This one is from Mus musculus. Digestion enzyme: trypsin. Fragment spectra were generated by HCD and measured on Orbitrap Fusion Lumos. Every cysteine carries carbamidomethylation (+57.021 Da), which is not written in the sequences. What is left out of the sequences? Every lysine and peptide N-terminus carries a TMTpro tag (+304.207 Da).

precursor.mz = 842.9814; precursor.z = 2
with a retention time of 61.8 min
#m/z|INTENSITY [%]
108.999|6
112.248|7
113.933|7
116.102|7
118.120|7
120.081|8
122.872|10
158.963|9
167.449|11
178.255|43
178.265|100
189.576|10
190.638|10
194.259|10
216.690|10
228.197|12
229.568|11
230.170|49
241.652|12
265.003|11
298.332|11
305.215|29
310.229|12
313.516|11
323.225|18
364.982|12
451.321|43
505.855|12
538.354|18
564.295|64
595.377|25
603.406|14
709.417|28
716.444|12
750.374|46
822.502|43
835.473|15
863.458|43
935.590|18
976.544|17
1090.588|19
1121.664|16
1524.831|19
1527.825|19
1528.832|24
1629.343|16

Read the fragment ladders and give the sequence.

The precursor at m/z 842.9814, charge 2+, has a neutral mass of 1683.948 Da.

The y series goes from the C-terminus, and its starting value is water plus a proton (19.018):
y1 451.321: +432.303 = K(+304.21)
y2 538.354: +87.033 = S
y3 595.377: +57.023 = G
y4 709.417: +114.040 = N
y5 822.502: +113.085 = L/I
y6 935.590: +113.088 = L/I
y7 1121.664: +186.074 = W
From the final y ion to the whole peptide (MH+): 563.29 = maybe C(+57.02) + V, or M + Q, after taking off the terminal +304.21; order not shown

The b series is read from the N-terminus and starts from a proton (1.007):
b? 564.295: +563.288 = maybe C(+57.02) + V, or M + Q, after taking off the terminal +304.21; order not shown
b? 750.374: +186.079 = W
b? 863.458: +113.084 = L/I
b? 976.544: +113.086 = L/I
b? 1090.588: +114.044 = N
The last b ion falls 576.36 short of MH+ minus water, which corresponds to unidentified residues

Sequence with mass gaps: [563.288 Da]WLLNGSK. L = Leu or Ile.

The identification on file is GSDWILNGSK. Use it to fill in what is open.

(tmtpro)-GSD accounts for the 563.288 gap (calc. 563.288).
Whole peptide: calculated 1683.944 Da, measured 1683.948.

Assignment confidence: 99%
Interpreted peaks:
- 451.321: y_1
- 538.354: y_2
- 595.377: y_3
- 709.417: y_4
- 822.502: y_5
- 935.590: y_6
- 1121.664: y_7
- 564.295: b_3
- 750.374: b_4
- 863.458: b_5
- 976.544: b_6
- 1090.588: b_7
- 305.215: intact tag